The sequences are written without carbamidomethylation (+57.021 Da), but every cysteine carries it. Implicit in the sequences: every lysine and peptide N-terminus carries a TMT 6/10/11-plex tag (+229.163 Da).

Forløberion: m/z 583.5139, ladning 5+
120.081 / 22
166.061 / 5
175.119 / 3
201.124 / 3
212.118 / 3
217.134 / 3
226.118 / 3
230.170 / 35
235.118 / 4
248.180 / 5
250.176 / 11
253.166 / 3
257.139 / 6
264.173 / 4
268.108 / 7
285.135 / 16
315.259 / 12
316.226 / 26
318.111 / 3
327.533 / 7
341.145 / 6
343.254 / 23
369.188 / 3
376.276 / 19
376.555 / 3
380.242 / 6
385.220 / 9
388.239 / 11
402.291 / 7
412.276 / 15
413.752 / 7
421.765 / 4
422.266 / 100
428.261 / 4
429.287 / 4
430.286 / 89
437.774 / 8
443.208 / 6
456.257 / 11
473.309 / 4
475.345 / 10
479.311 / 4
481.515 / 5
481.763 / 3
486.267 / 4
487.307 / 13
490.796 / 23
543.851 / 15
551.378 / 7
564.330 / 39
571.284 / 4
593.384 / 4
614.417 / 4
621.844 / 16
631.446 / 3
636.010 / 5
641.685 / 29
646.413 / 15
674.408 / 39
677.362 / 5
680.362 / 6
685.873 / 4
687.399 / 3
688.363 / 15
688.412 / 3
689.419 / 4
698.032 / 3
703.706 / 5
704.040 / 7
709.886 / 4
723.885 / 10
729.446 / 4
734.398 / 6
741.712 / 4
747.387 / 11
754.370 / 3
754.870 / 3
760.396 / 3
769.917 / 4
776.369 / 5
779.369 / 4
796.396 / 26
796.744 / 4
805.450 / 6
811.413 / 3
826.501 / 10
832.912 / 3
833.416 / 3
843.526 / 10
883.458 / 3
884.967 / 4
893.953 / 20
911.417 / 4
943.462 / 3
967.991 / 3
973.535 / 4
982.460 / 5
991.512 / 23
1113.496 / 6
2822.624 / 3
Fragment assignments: {"y1 +K": 376.276, "y2 +V": 475.345, "y3 +R": 631.446, "y3++": 316.226, "y5 +PD": 843.526, "y5++": 422.266, "y6++ +H": 490.796, "y6+++": 327.533, "y7++ +F": 564.330, "y7+++": 376.555, "y8++ +D": 621.844, "y9++ +Q": 685.873, "y10++ +P": 734.398, "y11++ +A": 769.917, "y14+++ +IRD": 641.685, "y16+++ +AD": 703.706, "y17+++ +M": 747.387, "b1 +L": 343.254, "b2 +S": 430.286, "b4 +PF": 674.408, "b5 +M": 805.450, "b7 +AD": 991.512, "b10++ +IRD": 688.363, "b11++ +A": 723.885, "b14++ +PQD": 893.953, "y3-NH3": 614.417, "y4-NH3": 729.446, "y5-NH3": 826.501, "y5-NH3++": 413.752, "y9-NH3++": 677.362, "b2-H2O": 412.276, "a1": 315.259, "a2": 402.291, "a4": 646.413, "internal PQ": 226.118, "internal HP": 235.118, "internal FH-CO": 257.139, "internal FH": 285.135, "internal MAD": 318.111, "internal PQD": 341.145, "internal PDR": 369.188, "internal DIR": 385.220, "internal ADIR": 456.257, "imm(F)": 120.081, "tag ion": 230.170, "y16+++ M+1": 704.040}
Sequences that fit:
1. LSPFMADIRDAPQDFHPDRVK (confidence 99%)
PTMs: only the fixed ones
Formula: C125[13C]8H207N33[15N]2O36S
Theoretical neutral mass: 2912.5373 Da
Precursor error: -1.4 ppm
Share of listed intensity explained: 73%
Cleavages seen: 15 of 20
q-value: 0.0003
Protein match: Filamin-A (FLNA, P21333)
Species: Homo sapiens
Measured neutral mass: 2912.533 Da
Order not shown by the fragments: P3-F4, A6-D7, I8-D10, P17-D18

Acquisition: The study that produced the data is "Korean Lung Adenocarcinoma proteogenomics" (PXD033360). Taxon: Homo sapiens. Sample conditions: material: lung tissue; clinical group: never-smoker lung adenocarcinoma without EGFR or ALK alteration; extract: tryptic peptides, high-pH reversed-phase fraction, global proteome; fraction: 8. The digest was prepared with trypsin. Measured on Q Exactive (HCD).